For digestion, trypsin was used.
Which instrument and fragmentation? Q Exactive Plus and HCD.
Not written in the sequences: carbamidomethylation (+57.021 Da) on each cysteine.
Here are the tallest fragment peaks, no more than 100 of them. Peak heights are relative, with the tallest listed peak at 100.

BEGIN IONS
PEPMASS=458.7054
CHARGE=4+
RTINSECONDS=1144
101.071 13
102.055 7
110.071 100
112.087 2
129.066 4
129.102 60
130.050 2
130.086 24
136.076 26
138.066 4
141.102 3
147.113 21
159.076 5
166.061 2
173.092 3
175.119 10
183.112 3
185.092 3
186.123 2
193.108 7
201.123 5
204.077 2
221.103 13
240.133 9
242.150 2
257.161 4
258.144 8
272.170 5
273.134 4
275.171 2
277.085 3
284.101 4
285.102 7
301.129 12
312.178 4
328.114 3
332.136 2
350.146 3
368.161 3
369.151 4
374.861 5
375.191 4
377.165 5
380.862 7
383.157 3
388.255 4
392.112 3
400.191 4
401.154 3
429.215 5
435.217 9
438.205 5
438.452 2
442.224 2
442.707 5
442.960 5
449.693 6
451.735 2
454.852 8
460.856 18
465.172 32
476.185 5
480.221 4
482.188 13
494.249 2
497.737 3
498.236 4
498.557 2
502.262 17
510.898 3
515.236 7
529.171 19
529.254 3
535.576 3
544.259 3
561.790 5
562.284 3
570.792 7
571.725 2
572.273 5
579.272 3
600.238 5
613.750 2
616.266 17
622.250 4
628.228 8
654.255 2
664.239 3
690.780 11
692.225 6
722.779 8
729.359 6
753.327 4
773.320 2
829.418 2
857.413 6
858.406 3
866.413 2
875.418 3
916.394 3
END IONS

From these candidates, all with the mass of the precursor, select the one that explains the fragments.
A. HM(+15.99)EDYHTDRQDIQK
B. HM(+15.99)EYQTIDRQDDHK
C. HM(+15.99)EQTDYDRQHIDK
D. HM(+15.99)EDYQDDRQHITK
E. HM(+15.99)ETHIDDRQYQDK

HM(+15.99)EDYHTDRQDIQK, choice A.

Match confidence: 0.99
Assignments: 147.11 = y1, 275.17 = y2, 388.26 = y3, 451.74 = y7++, 502.26 = y8++, 570.79 = y9++, 380.86 = y9+++, 435.22 = y10+++, 285.10 = b2, 529.17 = b4, 722.78 = b11++, 482.19 = b11+++, 129.10 = y1-H2O, 130.09 = y1-NH3, 257.16 = y2-H2O, 258.14 = y2-NH3, 561.79 = y9-H2O++, 562.28 = y9-NH3++, 221.10 = b2-CH4SO, 350.15 = b3-CH4SO, 465.17 = b4-CH4SO, 442.71 = precursor-CH4SO++++, 392.11 = int. M(+15.99)ED, 400.19 = int. DRQ, 101.07 = imm Q, 102.06 = imm E, 110.07 = imm H, 112.09 = imm R-NH3, 136.08 = imm Y, 442.96 = precursor-CH4SO++++ M+1